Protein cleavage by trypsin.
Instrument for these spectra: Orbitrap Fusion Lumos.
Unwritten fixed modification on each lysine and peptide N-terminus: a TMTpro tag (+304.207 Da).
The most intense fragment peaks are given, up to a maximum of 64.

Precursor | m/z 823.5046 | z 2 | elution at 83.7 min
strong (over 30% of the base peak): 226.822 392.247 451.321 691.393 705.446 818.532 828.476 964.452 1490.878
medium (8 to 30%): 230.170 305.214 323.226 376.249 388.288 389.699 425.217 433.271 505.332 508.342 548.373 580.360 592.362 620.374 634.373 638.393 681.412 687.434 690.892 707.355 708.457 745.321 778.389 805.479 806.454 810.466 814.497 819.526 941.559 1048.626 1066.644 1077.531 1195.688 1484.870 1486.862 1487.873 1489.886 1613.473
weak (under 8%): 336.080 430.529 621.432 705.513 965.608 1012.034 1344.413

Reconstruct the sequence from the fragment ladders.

The precursor is at m/z 823.5046, its charge is 2+, and its neutral mass is 1644.995 Da.

Reading from the C-terminal end, the y series starts at water plus a proton (19.018):
y1 451.321: +432.303 = K(+304.21)
y2 580.360: +129.039 = E
y3 681.412: +101.052 = T
y4 828.476: +147.064 = F
y5 941.559: +113.083 = L/I
Intact peptide (MH+) less the final y ion: 704.44 = a stretch of undetermined residues

b series, N-terminal residue first, counted from a proton (1.007):
b1 392.247: +391.240 = S with the terminal +304.21
b2 505.332: +113.085 = L/I
b3 592.362: +87.030 = S
b4 705.446: +113.084 = L/I
b5 818.532: +113.086 = L/I
b6 965.608: +147.076 = F
b7 1066.644: +101.036 = T
b8 1195.688: +129.044 = E
Last b -> MH+ - H2O (whole peptide): 432.30 = K(+304.21)

Matched to SISLIFTEK, 1644.995 Da calc. The steps do not tell L from I, so the letters chosen there are not shown by the ladders.

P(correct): 99%
Annotation:
- 451.321: y1
- 705.446: b4
- 828.476: y4
- 818.532: b5
- 392.247: b1
- 592.362: b3
- 305.214: whole tag
- 681.412: y3
- 580.360: y2
- 505.332: b2
- 687.434: b4-H2O
- 1195.688: b8
- 814.497: p-H2O^2
- 941.559: y5
- 810.466: y4-H2O
- 1066.644: b7
- 1048.626: b7-H2O
- 965.608: b6